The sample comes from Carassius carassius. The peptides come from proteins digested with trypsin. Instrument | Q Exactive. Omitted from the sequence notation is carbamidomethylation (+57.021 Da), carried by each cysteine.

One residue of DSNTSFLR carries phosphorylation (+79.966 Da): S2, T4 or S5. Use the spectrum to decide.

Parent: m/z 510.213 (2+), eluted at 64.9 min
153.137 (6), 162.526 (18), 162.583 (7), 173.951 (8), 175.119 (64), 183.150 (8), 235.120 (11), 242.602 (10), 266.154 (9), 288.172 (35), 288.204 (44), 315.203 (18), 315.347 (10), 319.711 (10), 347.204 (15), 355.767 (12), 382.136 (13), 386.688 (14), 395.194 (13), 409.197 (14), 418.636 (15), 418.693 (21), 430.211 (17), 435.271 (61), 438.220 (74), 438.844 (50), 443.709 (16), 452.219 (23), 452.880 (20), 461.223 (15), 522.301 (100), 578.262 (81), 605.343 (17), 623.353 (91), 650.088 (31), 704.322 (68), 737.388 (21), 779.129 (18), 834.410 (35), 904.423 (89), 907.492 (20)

Ion(s) y5+ at 623.353 and y6+ at 737.388: match for S2, no match for T4. A fit to y4+ at 522.301, y5+ at 623.353 and y6+ at 737.388 is obtained with S2 and not with S5. The modification resides on S2; written in full, DS[Phospho]NTSFLR.

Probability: 0.99
Fragment assignments:
| m/z | ion |
|---|---|
| 175.119 | y1+ |
| 288.204 | y2+ |
| 435.271 | y3+ |
| 461.223 | precursor-H3PO4++ |
| 522.301 | y4+ |
| 605.343 | y5-H2O+ |
| 623.353 | y5+ |
| 737.388 | y6+ |